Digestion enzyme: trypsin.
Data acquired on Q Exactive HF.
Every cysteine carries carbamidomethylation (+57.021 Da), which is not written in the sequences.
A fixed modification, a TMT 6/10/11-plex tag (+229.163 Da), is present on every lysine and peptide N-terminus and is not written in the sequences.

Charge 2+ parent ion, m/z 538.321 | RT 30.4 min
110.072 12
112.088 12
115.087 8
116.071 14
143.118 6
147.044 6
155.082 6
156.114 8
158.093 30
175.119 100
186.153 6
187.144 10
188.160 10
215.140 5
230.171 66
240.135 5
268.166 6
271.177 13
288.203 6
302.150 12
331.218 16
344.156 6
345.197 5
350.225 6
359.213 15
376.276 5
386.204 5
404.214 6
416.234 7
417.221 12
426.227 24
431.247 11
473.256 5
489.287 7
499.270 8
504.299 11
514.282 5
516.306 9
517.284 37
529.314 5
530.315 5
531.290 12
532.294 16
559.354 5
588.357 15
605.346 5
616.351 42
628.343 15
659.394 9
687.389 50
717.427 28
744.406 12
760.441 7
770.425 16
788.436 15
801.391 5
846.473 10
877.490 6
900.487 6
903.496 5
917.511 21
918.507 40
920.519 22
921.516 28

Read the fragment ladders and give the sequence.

Taking the precursor at m/z 538.321 with its charge of 2+, we get a neutral mass of 1074.627 Da.

Here is the y series, read from the C-terminus and starting from water plus a proton (19.018):
y1 175.119: +156.101 = R
y2 288.203: +113.084 = L/I
y(n) 559.354: +271.151 = residues not identified by this step
y(n) 717.427: +158.073 = a gap, perhaps A + S, or G + T
Beyond the last y ion, up to the whole peptide (MH+): 358.21 = E with the terminal +229.16

b ladder as read from the N-terminus, with a proton (1.007) as the base:
b1 359.213: +358.206 = E with the terminal +229.16
b2 416.234: +57.021 = G
b3 517.284: +101.050 = T
b4 616.351: +99.067 = V
b5 687.389: +71.038 = A
b6 788.436: +101.047 = T
From: last b ion; to: whole peptide (MH+ - H2O); difference: 269.19 = a gap, perhaps L/I + R

So the match is EGTVATLR, and its mass works out to 1074.624 Da. The ladders do not distinguish L from I.

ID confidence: 0.99
Ions assigned:
  112.09 imm. R-NH3
  158.09 y1-NH3
  175.12 y1
  187.14 internal TL-CO
  215.14 internal TL
  230.17 intact tag
  271.18 y2-NH3
  288.20 y2
  331.22 a1
  359.21 b1
  416.23 b2
  489.29 a3
  499.27 b3-H2O
  517.28 b3
  529.31 parent-H2O^2
  559.35 y5
  588.36 a4
  616.35 b4
  659.39 a5
  687.39 b5
  717.43 y7
  760.44 a6
  770.43 b6-H2O
  788.44 b6